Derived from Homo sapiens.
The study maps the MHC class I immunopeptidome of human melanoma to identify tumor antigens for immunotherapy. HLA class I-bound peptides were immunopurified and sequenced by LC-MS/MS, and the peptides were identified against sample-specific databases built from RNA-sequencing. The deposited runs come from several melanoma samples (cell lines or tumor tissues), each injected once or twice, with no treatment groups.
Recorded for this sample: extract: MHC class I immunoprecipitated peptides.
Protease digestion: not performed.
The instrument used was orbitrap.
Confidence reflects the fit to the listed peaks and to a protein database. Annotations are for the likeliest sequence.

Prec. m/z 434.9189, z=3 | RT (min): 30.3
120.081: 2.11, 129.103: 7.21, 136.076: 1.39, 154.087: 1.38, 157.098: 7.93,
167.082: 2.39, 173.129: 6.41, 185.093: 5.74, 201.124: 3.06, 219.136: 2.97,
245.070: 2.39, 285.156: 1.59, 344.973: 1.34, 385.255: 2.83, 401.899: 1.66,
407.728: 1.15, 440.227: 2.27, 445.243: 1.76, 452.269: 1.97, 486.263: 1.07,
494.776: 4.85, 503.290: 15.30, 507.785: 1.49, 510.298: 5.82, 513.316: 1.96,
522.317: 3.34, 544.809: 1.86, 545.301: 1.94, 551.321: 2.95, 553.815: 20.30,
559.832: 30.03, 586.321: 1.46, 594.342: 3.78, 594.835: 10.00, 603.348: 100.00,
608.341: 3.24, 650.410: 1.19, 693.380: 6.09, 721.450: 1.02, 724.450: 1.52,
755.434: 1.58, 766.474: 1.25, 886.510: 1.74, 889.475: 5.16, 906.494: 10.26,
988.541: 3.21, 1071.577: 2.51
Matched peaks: 157.10 -> a2, 167.08 -> b2-H2O, 173.13 -> int(SI-CO), 185.09 -> b2, 201.12 -> int(SI), 285.16 -> y3-H2O, 440.23 -> y4, 445.24 -> y8-NH3++, 494.78 -> y9-NH3++, 503.29 -> y9++, 551.32 -> y10-NH3++, 559.83 -> y10++, 594.34 -> y11-H2O++, 594.84 -> y11-NH3++, 603.35 -> y11++, 693.38 -> y6, 889.48 -> y8-NH3, 988.54 -> y9-NH3
Best hit: PSIVGRPRHQGV
Estimated confidence: 0.99
Modified residues: none | Mass error: +2.5 ppm | Bonds covered: 5 of 11 | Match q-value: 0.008 | Precursor neutral mass: 1301.735 Da | Stretches of unproven order: V4-R6, P7-R8, H9-V12